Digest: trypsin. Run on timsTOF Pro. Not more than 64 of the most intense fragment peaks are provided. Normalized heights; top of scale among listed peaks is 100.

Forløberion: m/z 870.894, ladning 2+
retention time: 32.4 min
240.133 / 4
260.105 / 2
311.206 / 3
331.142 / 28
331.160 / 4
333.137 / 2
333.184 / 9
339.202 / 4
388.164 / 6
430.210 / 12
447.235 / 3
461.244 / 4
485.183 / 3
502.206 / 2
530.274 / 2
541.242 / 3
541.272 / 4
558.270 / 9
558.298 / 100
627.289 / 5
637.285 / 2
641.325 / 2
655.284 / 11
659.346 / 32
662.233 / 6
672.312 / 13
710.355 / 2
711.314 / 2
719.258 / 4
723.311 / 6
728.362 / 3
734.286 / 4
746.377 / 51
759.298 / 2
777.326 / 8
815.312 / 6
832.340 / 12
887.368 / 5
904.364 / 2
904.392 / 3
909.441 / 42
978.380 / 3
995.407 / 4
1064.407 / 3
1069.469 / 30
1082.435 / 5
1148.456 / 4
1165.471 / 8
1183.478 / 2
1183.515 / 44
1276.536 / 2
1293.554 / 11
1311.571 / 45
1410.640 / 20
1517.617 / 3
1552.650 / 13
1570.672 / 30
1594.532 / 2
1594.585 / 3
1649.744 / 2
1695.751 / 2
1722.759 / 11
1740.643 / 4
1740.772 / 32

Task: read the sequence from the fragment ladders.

The 2+ precursor at m/z 870.894 corresponds to a neutral mass of 1739.773 Da.

Starting from water plus a proton (19.018), the y series reads from the C-terminus:
y 333.184: +314.166 = maybe K + W; order not shown
y 461.244: +128.060 = Q
y 558.298: +97.054 = P
y 659.346: +101.048 = T
y 746.377: +87.031 = S
y 909.441: +163.064 = Y
y 1069.469: +160.028 = C(+57.02)
y 1183.515: +114.046 = N
y 1311.571: +128.056 = Q
y 1410.640: +99.069 = V
y 1570.672: +160.032 = C(+57.02)
From the last y ion to the intact peptide (MH+): 170.11 = maybe A + V, or G + L/I; order not shown

b ladder from the N-terminus, baseline proton = 1.007:
b 331.142: +330.135 = residues not identified by this step
b 430.210: +99.068 = V
b 558.270: +128.060 = Q
b 672.312: +114.042 = N
b 832.340: +160.028 = C(+57.02)
b 995.407: +163.067 = Y
b 1082.435: +87.028 = S
b 1183.478: +101.043 = T

So far the sequence reads <gap 170.11>C(+57.02)VQNC(+57.02)YSTPQ<gap 314.166>, with masses in place of the unread parts.

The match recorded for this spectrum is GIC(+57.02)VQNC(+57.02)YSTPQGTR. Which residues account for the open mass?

GI accounts for the 170.11 gap (calc. 170.106).
GTR accounts for the 314.166 gap (calc. 314.170).
Its calculated mass is 1739.772 Da, and the precursor gives 1739.773.

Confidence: confident, 99%
Interpreted peaks: internal C(+57.02)V (260.105), b3 (331.142), y3 (333.184), internal C(+57.02)VQ (388.164), b4 (430.210), y4 (461.244), internal C(+57.02)VQN (502.206), a5 (530.274), b5-17 (541.242), y5-17 (541.272), b5 (558.270), y5 (558.298), b6-17 (655.284), y6 (659.346), b6 (672.312), y7-18 (728.362), y7 (746.377), y13-17^2 (777.326), b7-17 (815.312), b7 (832.340), y8 (909.441), b8-17 (978.380), b8 (995.407), y9 (1069.469), b9 (1082.435), b10-18 (1165.471), b10 (1183.478), y10 (1183.515), y11-18 (1293.554), y11 (1311.571), y12 (1410.640), y13-18 (1552.650), y13 (1570.672), precursor (1740.772)